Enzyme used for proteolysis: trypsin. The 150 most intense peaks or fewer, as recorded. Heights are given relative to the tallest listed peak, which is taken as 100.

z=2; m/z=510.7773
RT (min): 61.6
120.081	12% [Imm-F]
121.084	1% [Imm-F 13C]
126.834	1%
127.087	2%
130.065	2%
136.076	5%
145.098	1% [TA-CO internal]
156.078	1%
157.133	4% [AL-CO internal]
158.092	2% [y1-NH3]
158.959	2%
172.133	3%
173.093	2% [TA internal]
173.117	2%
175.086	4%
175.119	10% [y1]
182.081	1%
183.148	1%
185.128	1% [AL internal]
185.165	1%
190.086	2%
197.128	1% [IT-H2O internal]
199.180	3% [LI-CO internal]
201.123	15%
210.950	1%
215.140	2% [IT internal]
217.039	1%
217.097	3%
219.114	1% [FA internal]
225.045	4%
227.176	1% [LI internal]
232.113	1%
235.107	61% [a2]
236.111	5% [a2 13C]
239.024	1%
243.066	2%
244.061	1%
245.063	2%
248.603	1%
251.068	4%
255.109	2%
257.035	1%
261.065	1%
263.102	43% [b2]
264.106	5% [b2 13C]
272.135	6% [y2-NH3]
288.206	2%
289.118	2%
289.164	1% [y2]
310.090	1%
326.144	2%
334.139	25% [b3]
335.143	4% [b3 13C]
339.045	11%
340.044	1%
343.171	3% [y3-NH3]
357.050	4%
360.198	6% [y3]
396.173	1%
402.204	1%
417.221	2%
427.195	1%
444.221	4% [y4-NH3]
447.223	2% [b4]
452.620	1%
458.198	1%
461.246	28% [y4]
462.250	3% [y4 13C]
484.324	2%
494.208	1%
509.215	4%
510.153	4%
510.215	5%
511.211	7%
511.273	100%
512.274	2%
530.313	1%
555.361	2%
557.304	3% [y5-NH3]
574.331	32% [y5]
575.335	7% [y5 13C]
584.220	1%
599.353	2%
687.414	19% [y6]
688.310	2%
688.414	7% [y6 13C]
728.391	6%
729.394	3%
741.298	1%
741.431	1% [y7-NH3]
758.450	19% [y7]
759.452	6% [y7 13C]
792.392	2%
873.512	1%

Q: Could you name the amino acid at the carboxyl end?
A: It is arginine (R).

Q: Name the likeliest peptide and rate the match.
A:
#1 DFALITANR [0.99]

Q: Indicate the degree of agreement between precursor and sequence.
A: The theoretical value, m/z 510.7773, yields a relative error of +0.1 ppm.

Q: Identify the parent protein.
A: Glucose-1-phosphate thymidylyltransferase (GCM10007049_29000, A0A918Q7J4, Echinicola pacifica), residues 147 to 155.

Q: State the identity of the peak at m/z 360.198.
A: m/z 360.198 is y3: the last 3 residues (ANR), charge 1+.